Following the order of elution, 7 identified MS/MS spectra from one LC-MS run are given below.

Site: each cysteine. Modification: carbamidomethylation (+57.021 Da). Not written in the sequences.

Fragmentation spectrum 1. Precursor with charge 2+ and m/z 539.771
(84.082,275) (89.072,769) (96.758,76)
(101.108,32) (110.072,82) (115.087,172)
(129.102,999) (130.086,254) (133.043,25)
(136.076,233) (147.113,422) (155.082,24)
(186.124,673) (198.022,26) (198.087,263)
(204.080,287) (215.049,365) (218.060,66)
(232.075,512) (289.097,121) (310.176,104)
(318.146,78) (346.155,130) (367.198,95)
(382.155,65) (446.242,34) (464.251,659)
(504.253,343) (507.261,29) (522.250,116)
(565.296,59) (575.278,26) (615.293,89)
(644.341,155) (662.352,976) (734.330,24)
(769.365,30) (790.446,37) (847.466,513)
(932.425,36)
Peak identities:
147.11	y1
310.18	y2
367.20	y3
464.25	y4
565.30	y5
662.35	y6
790.45	y7
847.47	y8
504.25	y9^2
232.08	b2
289.10	b3
615.29	b6
769.37	b8
932.43	b9
129.10	y1-18
130.09	y1-17
446.24	y4-18
644.34	y6-18
204.08	a2
155.08	int PG
186.12	int GK
218.06	int CG
318.15	int PGY
346.16	int CGK
84.08	imm(K-17)
101.11	imm(K)
133.04	imm(C(cam))
136.08	imm(Y)
Call: ACGKPTPGYK 99%
Formula: C47H75N13O14S; Matched intensity: 78%; Residues the ladder does not order: none

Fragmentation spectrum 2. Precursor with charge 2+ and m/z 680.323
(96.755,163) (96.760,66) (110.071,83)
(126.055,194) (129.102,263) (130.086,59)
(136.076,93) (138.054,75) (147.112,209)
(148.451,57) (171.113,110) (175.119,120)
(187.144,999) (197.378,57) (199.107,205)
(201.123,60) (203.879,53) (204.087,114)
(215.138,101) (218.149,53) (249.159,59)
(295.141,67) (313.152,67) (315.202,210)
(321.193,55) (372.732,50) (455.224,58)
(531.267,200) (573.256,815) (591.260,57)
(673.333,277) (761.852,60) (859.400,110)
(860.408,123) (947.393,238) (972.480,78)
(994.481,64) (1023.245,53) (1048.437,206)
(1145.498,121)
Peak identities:
147.11	y1
218.15	y2
315.20	y3
673.33	y6
1145.50	y10
573.26	y10^2
215.14	b2
129.10	y1-18
130.09	y1-17
201.12	y2-17
187.14	a2
171.11	int PT-28
199.11	int PT
295.14	int PTN-18
313.15	int PTN
Call: TLPTNCPTCPAK 99%
Formula: C56H94N16O19S2; Matched intensity: 59%; Residues the ladder does not order: T1-L2, P3-C6, P7-C9

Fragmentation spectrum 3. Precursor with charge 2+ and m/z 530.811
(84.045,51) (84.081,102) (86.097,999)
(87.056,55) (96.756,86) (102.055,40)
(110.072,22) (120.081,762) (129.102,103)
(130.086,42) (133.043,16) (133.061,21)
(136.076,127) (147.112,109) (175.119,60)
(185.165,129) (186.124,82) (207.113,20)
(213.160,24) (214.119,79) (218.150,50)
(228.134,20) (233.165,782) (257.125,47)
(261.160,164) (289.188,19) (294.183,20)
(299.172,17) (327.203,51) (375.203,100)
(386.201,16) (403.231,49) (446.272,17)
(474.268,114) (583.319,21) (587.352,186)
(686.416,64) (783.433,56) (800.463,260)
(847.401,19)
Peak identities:
147.11	y1
218.15	y2
289.19	y3
403.23	y4
294.18	y6^2
686.42	y7
800.46	y8
261.16	b2
375.20	b3
474.27	b4
587.35	b5
129.10	y1-18
130.09	y1-17
386.20	y4-17
783.43	y8-17
233.17	a2
185.17	int VL-28
186.12	int NV-28
213.16	int VL
214.12	int NV
228.13	int IN
257.13	int ANA
299.17	int LAN
327.20	int INV
84.08	imm(K-17)
86.10	imm(L/I)
87.06	imm(N)
120.08	imm(F)
Call: FINVLANAAK 99%
Formula: C49H81N13O13; Matched intensity: 90%; Residues the ladder does not order: F1-I2

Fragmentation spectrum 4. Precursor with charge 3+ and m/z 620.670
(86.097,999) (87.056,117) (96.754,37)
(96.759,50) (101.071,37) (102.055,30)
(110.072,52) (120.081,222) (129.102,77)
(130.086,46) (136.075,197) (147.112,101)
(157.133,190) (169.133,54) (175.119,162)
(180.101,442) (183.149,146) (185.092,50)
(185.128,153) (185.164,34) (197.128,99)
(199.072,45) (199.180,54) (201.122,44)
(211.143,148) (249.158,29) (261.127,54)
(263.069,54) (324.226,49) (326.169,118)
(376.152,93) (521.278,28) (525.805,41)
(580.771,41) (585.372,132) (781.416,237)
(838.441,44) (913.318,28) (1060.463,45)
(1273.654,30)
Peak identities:
175.12	y1
585.37	y5
525.81	y9^2
781.42	y14^2
838.44	y15^2
185.13	b2
157.13	a2
169.13	int PV-28
183.15	int LP-28
197.13	int PV
211.14	int LP
86.10	imm(L/I)
87.06	imm(N)
Call: ALNPDDALPRPDPVITR 90%
Formula: C81H134N24O26; Matched intensity: 55%; Residues the ladder does not order: A1-L2, P4-L8, P9-D12, P13-T16

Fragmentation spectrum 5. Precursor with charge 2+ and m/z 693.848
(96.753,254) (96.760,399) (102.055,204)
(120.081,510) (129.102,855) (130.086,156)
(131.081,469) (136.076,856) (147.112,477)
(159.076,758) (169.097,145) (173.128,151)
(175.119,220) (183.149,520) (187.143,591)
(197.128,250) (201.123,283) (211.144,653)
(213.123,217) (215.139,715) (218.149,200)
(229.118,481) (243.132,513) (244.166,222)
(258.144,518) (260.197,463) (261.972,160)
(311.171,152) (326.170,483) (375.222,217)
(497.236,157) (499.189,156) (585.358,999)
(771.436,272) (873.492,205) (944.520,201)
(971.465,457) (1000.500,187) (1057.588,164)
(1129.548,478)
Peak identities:
147.11	y1
260.20	y2
375.22	y3
585.36	y5
771.44	y6
1000.50	y8
1129.55	y9
159.08	b2
258.14	b3
129.10	y1-18
130.09	y1-17
131.08	a2
326.17	int PLD
102.06	imm(E)
Call: SAVENDWPLDIK 99%
Formula: C62H95N15O21; Matched intensity: 43%; Residues the ladder does not order: S1-A2, N5-D6, P8-L9

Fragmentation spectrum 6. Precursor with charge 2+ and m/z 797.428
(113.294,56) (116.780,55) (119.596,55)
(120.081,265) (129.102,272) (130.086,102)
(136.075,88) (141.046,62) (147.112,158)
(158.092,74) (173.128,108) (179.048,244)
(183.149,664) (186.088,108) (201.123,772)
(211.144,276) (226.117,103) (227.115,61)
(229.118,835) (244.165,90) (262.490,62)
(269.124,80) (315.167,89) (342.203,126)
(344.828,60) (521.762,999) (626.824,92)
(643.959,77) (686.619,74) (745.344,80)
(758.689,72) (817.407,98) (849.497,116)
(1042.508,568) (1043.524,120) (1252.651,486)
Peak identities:
147.11	y1
817.41	y7
1042.51	y9
521.76	y9^2
1252.65	y11
626.82	y11^2
229.12	b2
342.20	b3
129.10	y1-18
130.09	y1-17
201.12	a2
183.15	int IP-28
211.14	int IP
226.12	int PQ
Call: DIIPLPQVNDNVEK 90%
Formula: C70H116N18O24; Matched intensity: 73%; Residues the ladder does not order: D1-I2, P4-L5, P6-Q7, V8-E13

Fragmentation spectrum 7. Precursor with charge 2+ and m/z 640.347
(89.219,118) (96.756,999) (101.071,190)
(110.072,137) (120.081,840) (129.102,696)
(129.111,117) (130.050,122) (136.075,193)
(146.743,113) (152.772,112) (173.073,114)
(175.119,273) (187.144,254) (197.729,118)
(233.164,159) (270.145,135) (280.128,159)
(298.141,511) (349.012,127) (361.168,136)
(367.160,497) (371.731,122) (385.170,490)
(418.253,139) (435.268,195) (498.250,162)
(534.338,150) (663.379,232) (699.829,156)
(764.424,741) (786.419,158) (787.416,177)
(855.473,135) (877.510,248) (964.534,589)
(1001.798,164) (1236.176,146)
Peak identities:
175.12	y1
435.27	y3
534.34	y4
663.38	y5
764.42	y6
877.51	y7
964.53	y8
298.14	b3-18
385.17	b4-18
498.25	b5-18
120.08	imm(F)
Call: [+42.0106]-ATTSLTEVFLR 99%
Formula: C57H94N14O19; Matched intensity: 44%; Residues the ladder does not order: A1-T3, F9-L10

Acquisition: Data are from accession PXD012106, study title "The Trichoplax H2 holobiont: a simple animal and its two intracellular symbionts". Sample species: Trichoplax sp. H2. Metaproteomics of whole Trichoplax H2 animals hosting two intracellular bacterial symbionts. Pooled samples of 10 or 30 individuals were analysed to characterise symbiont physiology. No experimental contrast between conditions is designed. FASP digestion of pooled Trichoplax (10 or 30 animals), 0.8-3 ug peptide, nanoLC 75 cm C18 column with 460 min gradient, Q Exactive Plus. The sample: material: whole animals. Proteins were subjected to digestion with trypsin. Spectra were acquired by HCD fragmentation.